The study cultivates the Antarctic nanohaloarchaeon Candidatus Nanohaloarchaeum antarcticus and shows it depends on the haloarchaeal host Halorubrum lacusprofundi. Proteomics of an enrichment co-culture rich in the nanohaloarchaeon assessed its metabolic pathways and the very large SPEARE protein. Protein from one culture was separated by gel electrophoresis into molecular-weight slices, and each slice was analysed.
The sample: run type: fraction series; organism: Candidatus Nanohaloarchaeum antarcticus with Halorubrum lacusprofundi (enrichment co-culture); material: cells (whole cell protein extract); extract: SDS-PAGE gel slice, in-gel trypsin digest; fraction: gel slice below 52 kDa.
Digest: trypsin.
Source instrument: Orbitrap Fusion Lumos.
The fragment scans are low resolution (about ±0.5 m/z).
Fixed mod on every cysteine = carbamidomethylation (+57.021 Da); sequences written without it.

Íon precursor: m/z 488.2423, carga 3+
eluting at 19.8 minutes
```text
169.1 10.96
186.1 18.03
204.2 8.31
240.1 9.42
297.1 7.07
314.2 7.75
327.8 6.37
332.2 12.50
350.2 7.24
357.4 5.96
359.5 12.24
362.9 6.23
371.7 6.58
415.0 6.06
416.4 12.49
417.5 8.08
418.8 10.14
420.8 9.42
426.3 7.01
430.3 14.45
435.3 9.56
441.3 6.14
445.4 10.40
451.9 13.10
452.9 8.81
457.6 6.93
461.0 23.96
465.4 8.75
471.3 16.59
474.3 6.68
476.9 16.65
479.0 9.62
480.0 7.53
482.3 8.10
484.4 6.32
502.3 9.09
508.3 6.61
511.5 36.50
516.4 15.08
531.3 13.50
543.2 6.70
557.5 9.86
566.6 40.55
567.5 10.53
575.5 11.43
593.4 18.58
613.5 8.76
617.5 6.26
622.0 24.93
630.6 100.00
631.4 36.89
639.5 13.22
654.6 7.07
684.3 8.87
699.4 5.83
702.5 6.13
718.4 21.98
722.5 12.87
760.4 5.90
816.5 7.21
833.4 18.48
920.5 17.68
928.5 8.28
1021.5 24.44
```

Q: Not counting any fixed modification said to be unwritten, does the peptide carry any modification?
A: No.

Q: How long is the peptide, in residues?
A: 14 residues long.

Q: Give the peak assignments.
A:
204.2 → y2 +GK
332.2 → y3 +K
445.4 → y4 +L
516.4 → y5 +A
631.4 → y6 +D
718.4 → y7 +S
833.4 → y8 +D
920.5 → y9 +S
461.0 → y9²⁺
1021.5 → y10 +T
511.5 → y10²⁺
575.5 → y11²⁺ +Q
639.5 → y12²⁺ +Q
186.1 → b2 +GQ
543.2 → b5 +QQT
474.3 → b9²⁺
566.6 → b11²⁺ +AL
630.6 → b12²⁺ +K
816.5 → y8-NH3
451.9 → y9-H2O²⁺
502.3 → y10-H2O²⁺
169.1 → b2-NH3
297.1 → b3-NH3
465.4 → b9-H2O²⁺
557.5 → b11-H2O²⁺
482.3 → precursor-H2O³⁺

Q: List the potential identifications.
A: GQQQTSDSDALKGK
ID confidence: almost certain
Could also be: none close